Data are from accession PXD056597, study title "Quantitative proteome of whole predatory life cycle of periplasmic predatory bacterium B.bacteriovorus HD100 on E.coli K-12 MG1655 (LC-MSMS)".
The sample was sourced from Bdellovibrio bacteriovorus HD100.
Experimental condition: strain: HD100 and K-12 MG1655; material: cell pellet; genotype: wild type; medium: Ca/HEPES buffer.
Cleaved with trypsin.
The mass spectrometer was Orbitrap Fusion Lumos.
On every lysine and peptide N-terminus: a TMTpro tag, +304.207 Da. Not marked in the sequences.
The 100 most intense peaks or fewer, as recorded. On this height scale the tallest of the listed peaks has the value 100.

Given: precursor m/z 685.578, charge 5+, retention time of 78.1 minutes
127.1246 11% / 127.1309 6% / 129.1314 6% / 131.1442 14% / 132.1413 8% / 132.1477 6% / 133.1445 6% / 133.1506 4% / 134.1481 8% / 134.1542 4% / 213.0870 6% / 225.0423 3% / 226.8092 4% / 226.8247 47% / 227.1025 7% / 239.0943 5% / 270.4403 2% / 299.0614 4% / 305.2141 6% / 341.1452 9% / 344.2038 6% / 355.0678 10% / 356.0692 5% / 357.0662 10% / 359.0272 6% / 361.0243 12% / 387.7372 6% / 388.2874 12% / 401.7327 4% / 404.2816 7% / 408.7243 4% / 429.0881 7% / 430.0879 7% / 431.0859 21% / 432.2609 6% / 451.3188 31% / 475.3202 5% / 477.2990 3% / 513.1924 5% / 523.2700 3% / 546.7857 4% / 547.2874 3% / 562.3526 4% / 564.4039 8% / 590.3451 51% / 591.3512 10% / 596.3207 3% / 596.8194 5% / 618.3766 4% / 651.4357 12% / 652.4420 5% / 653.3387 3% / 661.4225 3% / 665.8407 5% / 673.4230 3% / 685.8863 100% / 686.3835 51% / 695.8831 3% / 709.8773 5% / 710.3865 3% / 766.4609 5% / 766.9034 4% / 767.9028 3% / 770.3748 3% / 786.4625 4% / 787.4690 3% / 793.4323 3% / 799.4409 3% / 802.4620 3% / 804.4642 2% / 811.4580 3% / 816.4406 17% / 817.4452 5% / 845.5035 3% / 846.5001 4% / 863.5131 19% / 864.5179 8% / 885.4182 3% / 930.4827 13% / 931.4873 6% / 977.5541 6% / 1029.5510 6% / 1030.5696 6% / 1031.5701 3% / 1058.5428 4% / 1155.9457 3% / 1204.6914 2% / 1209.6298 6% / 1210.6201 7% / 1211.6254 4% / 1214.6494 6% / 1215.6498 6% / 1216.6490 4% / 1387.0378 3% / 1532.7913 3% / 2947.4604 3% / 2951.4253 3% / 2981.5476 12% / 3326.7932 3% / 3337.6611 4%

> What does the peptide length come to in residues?
23 residues in total.

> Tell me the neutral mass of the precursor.
The expression (m/z − 1.00728) × 5 evaluates to 3422.854 Da.

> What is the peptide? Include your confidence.
VADPENVPDGQDFKVNLNPDSLK
Chance of being right: 99%
Not ruled out: none

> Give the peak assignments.
127.1246 (tag reporter) | 127.1309 (tag reporter) | 129.1314 (tag reporter) | 131.1442 (tag reporter) | 132.1413 (tag reporter) | 132.1477 (tag reporter) | 133.1445 (tag reporter) | 133.1506 (tag reporter) | 134.1481 (tag reporter) | 134.1542 (tag reporter) | 305.2141 (intact tag) | 341.1452 (internal PEN) | 404.2816 (b1) | 432.2609 (y5²⁺) | 451.3188 (y1) | 475.3202 (b2) | 513.1924 (internal PDGQD) | 562.3526 (a3) | 564.4039 (y2) | 590.3451 (b3) | 591.3512 (b3+i) | 651.4357 (y3) | 652.4420 (y3+i) | 766.4609 (y4) | 816.4406 (b5) | 817.4452 (b5+i) | 845.5035 (y5-H2O) | 863.5131 (y5) | 864.5179 (y5+i) | 930.4827 (b6) | 931.4873 (b6+i) | 977.5541 (y6) | 1029.5510 (b7) | 1204.6914 (y8) | 1215.6498 (b17-NH3²⁺)

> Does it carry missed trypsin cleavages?
Missed sites: 1, after K14.

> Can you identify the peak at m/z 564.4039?
The identity of the m/z 564.4039 peak is y2: the last 2 residues (LK), charge 1+.

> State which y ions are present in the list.
y1, y2, y3, y4, y5, y6 and y8.

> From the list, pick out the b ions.
b1, b2, b3, b5, b6 and b7.